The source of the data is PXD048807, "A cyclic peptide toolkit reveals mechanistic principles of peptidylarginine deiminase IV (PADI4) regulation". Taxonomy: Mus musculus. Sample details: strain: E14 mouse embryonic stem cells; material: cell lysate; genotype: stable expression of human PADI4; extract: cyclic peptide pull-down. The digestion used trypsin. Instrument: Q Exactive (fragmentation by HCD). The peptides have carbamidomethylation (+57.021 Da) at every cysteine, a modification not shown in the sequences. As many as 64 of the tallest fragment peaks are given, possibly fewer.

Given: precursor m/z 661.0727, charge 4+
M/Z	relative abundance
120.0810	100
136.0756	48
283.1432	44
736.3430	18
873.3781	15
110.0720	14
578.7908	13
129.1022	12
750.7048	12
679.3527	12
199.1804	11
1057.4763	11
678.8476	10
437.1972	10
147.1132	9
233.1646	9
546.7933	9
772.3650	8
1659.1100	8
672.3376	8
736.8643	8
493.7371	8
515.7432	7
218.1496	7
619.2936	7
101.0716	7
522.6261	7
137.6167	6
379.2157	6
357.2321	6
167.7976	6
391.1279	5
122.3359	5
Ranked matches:
1. FYQNNKDFIDSLGLLHEQNM[Oxidation]AK 0.90
Modifications: oxidation on M20
Elemental formula: C117H177N31O37S
Precursor mass error: -1.0 ppm
Intensity explained: 74%
Cleavages seen: 8 of 21
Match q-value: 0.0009
From protein: Eukaryotic translation initiation factor 3 subunit M (Eif3m, Q99JX4)
Neutral mass: 2640.262 Da
Order not shown by the fragments: F1-F8, I9-D10, S11-L12, G13-L14, E17-M20
Ion assignments:
101.07,Imm-Q
110.07,Imm-H
120.08,Imm-F
129.10,y1-H2O
136.08,Imm-Y
147.11,y1
218.15,y2
283.14,a2
437.20,y7^2+
493.74,y8^2+
546.79,y10-CH4SO^2+
578.79,y10^2+
678.85,y12^2+
679.35,y12^2+ 13C
736.34,y6
873.38,y7
1057.48,b8